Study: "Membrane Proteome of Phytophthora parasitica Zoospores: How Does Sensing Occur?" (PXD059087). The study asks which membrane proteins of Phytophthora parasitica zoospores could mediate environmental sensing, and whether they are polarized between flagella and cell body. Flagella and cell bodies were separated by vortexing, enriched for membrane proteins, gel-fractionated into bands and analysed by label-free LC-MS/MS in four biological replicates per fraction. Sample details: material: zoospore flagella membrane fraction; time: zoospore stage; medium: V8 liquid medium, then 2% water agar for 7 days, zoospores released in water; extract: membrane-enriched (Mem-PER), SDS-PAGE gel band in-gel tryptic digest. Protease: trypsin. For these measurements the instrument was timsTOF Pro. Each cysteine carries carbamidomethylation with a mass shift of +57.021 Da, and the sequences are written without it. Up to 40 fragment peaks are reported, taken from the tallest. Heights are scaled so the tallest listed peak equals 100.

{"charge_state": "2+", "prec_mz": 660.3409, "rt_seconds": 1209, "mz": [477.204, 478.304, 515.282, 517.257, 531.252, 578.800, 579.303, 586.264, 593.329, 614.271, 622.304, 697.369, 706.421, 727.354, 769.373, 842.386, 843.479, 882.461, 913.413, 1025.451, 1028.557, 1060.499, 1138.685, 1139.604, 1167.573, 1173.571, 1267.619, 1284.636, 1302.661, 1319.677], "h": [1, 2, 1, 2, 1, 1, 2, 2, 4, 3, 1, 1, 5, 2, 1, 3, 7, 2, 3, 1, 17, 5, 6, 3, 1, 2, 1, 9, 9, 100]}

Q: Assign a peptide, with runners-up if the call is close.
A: YQGQHLDAFLK (99%)

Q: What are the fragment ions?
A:
ion	m/z
b4	477.204
y4	478.304
y10^2	578.800
y5	593.329
b5	614.271
y6	706.421
b6	727.354
b7	842.386
y7	843.479
b8	913.413
y9	1028.557
b9	1060.499
y10-17	1139.604
b10	1173.571
precursor	1319.677

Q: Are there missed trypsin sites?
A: None present.